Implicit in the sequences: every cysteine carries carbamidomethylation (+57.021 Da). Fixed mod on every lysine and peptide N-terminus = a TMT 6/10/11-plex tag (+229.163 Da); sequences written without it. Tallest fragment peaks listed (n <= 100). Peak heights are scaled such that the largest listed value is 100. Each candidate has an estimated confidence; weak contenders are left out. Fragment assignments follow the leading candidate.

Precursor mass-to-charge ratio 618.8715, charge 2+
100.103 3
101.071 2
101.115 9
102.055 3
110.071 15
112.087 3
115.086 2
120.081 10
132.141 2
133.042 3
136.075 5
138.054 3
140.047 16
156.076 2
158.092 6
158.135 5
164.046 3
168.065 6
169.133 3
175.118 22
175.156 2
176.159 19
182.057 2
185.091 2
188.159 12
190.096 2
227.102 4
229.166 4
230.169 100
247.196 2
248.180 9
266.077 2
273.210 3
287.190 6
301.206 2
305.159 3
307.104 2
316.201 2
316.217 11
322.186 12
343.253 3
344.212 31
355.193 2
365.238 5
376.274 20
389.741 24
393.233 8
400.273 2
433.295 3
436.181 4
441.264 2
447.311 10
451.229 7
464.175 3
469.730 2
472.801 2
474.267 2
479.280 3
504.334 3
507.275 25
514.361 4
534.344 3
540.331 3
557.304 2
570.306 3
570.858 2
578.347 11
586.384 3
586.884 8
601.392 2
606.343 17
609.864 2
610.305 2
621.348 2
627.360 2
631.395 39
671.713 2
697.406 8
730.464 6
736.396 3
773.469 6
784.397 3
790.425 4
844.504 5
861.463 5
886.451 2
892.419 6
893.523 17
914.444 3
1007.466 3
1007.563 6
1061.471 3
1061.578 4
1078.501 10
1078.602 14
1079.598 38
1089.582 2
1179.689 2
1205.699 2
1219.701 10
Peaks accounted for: {"136.075": "imm. Y", "230.169": "tag ion", "316.201": "y4 2+", "355.193": "int(VPSA)", "365.238": "a1", "376.274": "y1", "393.233": "b1", "447.311": "y2", "479.280": "a2", "507.275": "b2", "534.344": "y3", "578.347": "a3", "606.343": "b3", "609.864": "prec-H2O 2+", "631.395": "y4", "730.464": "y5", "790.425": "b5", "844.504": "y6", "861.463": "b6"}
Rank 1: YNVPSAK
Est. probability: 99%
Source protein: Complement component C3 (NvC3-1, B9X080)
Taxon: Nematostella vectensis
Order not shown by the fragments: none

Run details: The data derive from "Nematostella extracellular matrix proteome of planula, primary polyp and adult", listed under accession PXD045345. Organism(s): Nematostella vectensis. The sample: material: decellularized mesoglea (extracellular matrix). Protease for the digest: trypsin. Acquired on Q Exactive.